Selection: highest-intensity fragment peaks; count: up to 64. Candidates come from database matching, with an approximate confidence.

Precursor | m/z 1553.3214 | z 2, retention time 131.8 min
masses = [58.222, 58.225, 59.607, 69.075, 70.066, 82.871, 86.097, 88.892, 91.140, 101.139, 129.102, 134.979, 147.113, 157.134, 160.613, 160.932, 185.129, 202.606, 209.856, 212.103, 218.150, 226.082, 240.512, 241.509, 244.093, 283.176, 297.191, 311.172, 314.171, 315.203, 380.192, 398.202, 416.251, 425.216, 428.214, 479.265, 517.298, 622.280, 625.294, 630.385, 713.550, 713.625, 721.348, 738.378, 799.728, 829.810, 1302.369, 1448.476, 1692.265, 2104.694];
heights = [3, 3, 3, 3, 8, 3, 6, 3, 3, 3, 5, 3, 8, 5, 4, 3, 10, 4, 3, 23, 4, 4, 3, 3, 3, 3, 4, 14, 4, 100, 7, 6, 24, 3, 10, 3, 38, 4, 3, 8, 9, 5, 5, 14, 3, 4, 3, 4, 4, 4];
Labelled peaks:
  70.07 imm P
  86.10 imm L/I
  129.10 y1-H2O
  147.11 y1
  157.13 a2
  185.13 b2
  212.10 int NP
  218.15 y2
  226.08 int EN-H2O
  244.09 int EN
  297.19 y3-H2O
  311.17 int PNV
  314.17 b3
  315.20 y3
  398.20 int PNVS
  416.25 y4
  425.22 int NPNV
  428.21 b4
  517.30 y5
  622.28 b6-NH3
  630.39 y6
  721.35 b7-NH3
  738.38 b7
Sequence: LAENPNVSVLLVEAGVNNPSEITDITTPAK
How sure: strong
Mods: none; Precursor error: +1.3 ppm; Bonds covered: 10 of 29; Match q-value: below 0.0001

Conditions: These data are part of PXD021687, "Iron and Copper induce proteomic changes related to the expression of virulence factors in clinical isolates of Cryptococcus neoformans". Sample from Cryptococcus neoformans VNI. Sample details: strain: clinical isolate 2807 (VNI); material: cytoplasmic protein extract of yeast cells; medium: minimal medium. enzyme=trypsin. Acquisition was done on Q Exactive HF.